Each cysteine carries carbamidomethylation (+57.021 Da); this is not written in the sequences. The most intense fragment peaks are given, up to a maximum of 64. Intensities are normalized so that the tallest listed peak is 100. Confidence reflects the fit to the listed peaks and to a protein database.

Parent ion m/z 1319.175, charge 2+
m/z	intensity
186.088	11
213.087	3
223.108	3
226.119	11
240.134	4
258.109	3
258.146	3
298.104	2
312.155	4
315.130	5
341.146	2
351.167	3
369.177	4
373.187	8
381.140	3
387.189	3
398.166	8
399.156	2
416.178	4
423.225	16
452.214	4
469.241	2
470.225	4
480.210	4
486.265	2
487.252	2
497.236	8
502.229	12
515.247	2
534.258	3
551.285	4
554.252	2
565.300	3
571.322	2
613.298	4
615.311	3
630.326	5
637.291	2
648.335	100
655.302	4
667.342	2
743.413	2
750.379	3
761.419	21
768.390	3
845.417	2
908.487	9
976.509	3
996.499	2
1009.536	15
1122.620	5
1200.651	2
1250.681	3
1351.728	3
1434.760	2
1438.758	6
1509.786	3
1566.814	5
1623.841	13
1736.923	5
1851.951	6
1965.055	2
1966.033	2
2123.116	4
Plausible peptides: {"GQETVGTLDLGGASTQITFLPQFEK": "99%"}
Mods: none
Calculated mass: 2636.3334 Da
Intensity explained: 81%
Bonds covered: 19 of 24
Taxon: Mus musculus
Observed mass: 2636.335 Da
Order taken from the database: G1-Q2, G6-L8, F23-K25
Annotation:
m/z 186.088: b2+
m/z 226.119: PQ internal
m/z 258.109: QE internal
m/z 258.146: y2-H2O+
m/z 298.104: b3-NH3+
m/z 315.130: b3+
m/z 373.187: PQF internal
m/z 387.189: ETVG internal
m/z 398.166: b4-H2O+
m/z 416.178: b4+
m/z 423.225: y3+
m/z 487.252: a5+
m/z 497.236: b5-H2O+
m/z 502.229: PQFE internal
m/z 515.247: b5+
m/z 534.258: y4-NH3+
m/z 551.285: y4+
m/z 554.252: b6-H2O+
m/z 630.326: y5-H2O+
m/z 648.335: y5+
m/z 655.302: b7-H2O+
m/z 743.413: y6-H2O+
m/z 761.419: y6+
m/z 768.390: b8-H2O+
m/z 908.487: y7+
m/z 996.499: b10-H2O+
m/z 1009.536: y8+
m/z 1122.620: y9+
m/z 1250.681: y10+
m/z 1351.728: y11+
m/z 1438.758: y12+
m/z 1509.786: y13+
m/z 1566.814: y14+
m/z 1623.841: y15+
m/z 1736.923: y16+
m/z 1851.951: y17+
m/z 2123.116: y20+

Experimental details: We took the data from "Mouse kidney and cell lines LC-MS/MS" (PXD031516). The biological material was derived from Mus musculus. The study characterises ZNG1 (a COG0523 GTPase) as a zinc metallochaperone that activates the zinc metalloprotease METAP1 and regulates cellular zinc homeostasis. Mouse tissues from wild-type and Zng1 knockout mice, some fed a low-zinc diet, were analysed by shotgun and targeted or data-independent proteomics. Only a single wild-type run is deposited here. The sample: genotype: wild type. Protease for the digest: trypsin. The experiment used HCD for fragmentation.